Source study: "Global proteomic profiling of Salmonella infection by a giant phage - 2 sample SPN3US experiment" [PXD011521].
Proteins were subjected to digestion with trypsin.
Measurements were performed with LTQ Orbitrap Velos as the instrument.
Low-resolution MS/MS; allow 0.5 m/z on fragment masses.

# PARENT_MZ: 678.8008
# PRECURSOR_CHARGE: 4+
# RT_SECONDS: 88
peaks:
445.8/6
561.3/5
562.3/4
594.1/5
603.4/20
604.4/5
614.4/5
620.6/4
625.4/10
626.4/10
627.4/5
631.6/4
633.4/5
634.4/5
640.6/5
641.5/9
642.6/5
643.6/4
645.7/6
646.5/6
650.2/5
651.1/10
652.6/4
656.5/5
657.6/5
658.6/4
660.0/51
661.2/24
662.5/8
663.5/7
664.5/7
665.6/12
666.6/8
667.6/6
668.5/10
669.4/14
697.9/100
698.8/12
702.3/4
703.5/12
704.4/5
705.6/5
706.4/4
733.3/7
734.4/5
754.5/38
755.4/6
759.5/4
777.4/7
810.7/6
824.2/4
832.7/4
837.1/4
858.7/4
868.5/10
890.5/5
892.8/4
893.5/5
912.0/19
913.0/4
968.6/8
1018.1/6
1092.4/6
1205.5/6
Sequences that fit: {"EGDNYVVLSDILGDEDHLGDM(ox)DFK": "highly likely"}
Monoisotopic mass: 2711.1909 Da; Precursor mass error: -6.2 ppm; Intensity explained: 48%; Backbone bonds with an ion: 8 of 23; Observed mass: 2711.174 Da
Peak labels:
603.4: b11++
651.1: b12-H2O++
660.0: b12++
669.4: y11++
697.9: y12++
754.5: y13++
777.4: b7+
868.5: y15++
890.5: b8+
912.0: y16++
968.6: y17++
1018.1: y18++
1092.4: b10+